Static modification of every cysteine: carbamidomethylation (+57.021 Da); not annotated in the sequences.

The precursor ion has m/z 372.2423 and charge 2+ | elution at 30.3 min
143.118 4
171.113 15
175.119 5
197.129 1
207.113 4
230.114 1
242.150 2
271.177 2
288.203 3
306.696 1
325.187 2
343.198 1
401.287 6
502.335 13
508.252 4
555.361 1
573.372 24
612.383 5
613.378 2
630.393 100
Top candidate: IGATILR
Confidence in the match: near certain
Mods: none | Calculated mass: 742.4701 Da | Share of listed intensity explained: 94% | Bonds covered: 6 of 6 | Measured neutral mass: 742.470 Da
Identified fragments: 630.39 (y6), 573.37 (y5), 171.11 (b2), 502.34 (y4), 401.29 (y3), 612.38 (y6-H2O), 175.12 (y1), 143.12 (a2), 288.20 (y2), 242.15 (b3), 271.18 (y2-NH3), 325.19 (b4-H2O), 343.20 (b4), 306.70 (y6-H2O++), 555.36 (y5-H2O), 230.11 (internal GAT)

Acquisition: Sample details: run type: standard. Fragmentation was carried out by HCD. Source: synthetic peptides.